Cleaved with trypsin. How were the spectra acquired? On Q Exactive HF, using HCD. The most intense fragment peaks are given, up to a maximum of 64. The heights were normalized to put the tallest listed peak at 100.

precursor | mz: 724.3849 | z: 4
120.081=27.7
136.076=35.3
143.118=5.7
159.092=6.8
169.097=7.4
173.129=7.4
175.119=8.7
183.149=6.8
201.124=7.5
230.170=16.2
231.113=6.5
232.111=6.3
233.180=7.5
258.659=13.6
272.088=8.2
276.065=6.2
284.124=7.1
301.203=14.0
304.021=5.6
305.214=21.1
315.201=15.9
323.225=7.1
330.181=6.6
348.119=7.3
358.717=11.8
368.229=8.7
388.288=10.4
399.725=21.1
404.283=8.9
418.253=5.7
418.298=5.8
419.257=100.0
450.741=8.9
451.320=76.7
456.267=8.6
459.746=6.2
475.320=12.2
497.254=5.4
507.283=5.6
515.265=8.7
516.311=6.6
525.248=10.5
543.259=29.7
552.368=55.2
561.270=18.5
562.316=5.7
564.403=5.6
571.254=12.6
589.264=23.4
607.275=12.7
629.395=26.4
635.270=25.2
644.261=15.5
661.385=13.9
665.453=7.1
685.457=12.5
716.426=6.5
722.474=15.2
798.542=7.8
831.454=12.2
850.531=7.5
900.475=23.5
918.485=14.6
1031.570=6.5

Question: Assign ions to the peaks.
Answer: 451.32 -> y1 +K(tmtpro) | 552.37 -> y2 +T | 665.45 -> y3 +L | 722.47 -> y4 +G | 850.53 -> y6 +GA | 419.26 -> b1 +(tmtpro)-N | 516.31 -> b2 +P | 629.40 -> b3 +L | 716.43 -> b4 +S | 831.45 -> b5 +D | 918.49 -> b6 +S | 1031.57 -> b7 +L | 900.48 -> b6-H2O | 173.13 -> LS-CO internal | 201.12 -> LS internal | 276.07 -> DC(cam) internal | 120.08 -> immonium F | 136.08 -> immonium Y | 305.21 -> cleaved tag

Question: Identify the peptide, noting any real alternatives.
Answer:
#1 (tmtpro)-NPLSDSLYDC(cam)VFTVEGAGLTK(tmtpro), probability 0.99

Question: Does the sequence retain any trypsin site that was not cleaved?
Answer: Missed sites: 0.

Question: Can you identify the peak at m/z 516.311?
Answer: Peak m/z 516.311 -> b2: the first 2 residues (NP), charge 1+.

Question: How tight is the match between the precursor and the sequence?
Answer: The calculated m/z equals 724.3830; accordingly, the error equals +2.6 ppm.